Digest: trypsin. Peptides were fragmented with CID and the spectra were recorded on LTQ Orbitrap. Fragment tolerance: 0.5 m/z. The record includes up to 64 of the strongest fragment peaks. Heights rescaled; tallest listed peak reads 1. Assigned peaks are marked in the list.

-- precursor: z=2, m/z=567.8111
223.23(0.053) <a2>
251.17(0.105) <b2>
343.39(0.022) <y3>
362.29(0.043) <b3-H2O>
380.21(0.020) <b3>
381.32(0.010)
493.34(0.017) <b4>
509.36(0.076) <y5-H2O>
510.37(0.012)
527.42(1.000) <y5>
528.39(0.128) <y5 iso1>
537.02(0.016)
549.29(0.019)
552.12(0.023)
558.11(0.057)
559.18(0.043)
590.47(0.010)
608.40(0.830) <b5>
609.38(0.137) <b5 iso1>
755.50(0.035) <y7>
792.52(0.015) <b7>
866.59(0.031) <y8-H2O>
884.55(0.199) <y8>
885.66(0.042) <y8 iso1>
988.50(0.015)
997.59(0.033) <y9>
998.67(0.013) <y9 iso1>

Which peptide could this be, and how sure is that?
{"HIEIDPSPVK": "99%"}

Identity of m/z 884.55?
The ion at m/z 884.55 is y8, corresponding to the last 8 residues (EIDPSPVK), charge 1+.

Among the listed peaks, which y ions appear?
y3, y5, y7, y8 and y9.